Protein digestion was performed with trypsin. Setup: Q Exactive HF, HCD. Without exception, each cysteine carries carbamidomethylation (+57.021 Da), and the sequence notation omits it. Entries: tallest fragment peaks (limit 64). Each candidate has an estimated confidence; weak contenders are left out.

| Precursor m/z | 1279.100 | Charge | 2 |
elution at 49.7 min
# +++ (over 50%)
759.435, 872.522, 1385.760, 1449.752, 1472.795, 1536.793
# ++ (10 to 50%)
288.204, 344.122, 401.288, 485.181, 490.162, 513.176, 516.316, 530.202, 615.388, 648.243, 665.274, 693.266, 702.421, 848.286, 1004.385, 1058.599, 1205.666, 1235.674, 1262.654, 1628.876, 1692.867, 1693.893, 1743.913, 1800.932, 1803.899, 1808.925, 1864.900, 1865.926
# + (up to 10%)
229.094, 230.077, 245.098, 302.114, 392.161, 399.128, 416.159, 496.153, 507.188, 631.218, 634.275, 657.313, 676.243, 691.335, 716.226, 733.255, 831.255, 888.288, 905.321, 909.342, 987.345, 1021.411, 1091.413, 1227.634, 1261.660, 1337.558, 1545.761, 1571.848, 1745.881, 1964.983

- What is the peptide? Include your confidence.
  {"WDNNYGDGVSPM[Oxidation]FWIGSVDILR": "99%"}

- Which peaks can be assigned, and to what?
  y7 = 759.435 | y12-CH4SO = 1385.760 | y13-CH4SO = 1472.795 | y12 = 1449.752 | y13 = 1536.793 | y8 = 872.522 | y9 = 1058.599 | y3 = 401.288 | y15-CH4SO = 1628.876 | y17-CH4SO = 1800.932 | y4 = 516.316 | y10 = 1205.666 | y17 = 1864.900 | y15 = 1692.867 | y6 = 702.421 | y2 = 288.204 | b5 = 693.266 | b4-NH3 = 513.176 | b9-NH3 = 1004.385 | internal DNN = 344.122 | a5 = 665.274 | b4 = 530.202 | y5 = 615.388 | y16-CH4SO = 1743.913 | b7-NH3 = 848.286 | b5-NH3 = 676.243 | internal DNNY = 507.188 | internal PM[Oxidation]F = 392.161 | b6-NH3 = 733.255 | internal DN = 230.077 | b9 = 1021.411 | b3-NH3 = 399.128 | b8-NH3 = 905.321 | b3 = 416.159 | b10-NH3 = 1091.413 | b2 = 302.114 | internal NN = 229.094 | internal PM[Oxidation] = 245.098

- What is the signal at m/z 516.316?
  The m/z 516.316 peak is y4, meaning the last 4 residues (DILR), charge 1+.

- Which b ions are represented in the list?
  b2, b3, b4, b5 and b9.